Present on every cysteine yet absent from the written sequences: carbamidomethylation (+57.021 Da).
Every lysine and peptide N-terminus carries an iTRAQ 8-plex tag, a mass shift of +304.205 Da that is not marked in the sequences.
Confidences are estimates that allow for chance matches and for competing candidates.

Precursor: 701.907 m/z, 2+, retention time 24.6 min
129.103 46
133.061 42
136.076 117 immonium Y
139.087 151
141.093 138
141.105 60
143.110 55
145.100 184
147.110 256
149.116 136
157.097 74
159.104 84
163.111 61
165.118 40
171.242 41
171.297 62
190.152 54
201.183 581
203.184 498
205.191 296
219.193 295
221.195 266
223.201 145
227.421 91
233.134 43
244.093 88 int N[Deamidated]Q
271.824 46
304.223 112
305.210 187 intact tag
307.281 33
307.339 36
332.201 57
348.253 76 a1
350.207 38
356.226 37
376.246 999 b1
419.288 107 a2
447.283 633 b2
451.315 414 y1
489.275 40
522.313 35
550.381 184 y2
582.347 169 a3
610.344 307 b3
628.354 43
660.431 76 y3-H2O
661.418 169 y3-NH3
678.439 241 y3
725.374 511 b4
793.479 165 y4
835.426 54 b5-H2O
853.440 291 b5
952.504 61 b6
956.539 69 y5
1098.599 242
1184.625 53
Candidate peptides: {"AAYN[Deamidated]QVK": "confident"}
Molecular formula: C49[13C]14H103N15[15N]2O18; Monoisotopic mass: 1401.8077 Da; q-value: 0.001; Neutral mass: 1401.799 Da; Residues whose order the peaks leave open: none

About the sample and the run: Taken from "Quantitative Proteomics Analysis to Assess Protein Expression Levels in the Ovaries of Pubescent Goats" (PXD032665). This one is from Capra hircus. Experimental condition: strain: Anhui white goat; material: ovary; itraq mix: prepubertal and pubertal ovaries. Enzyme: trypsin. Source instrument: Q Exactive HF.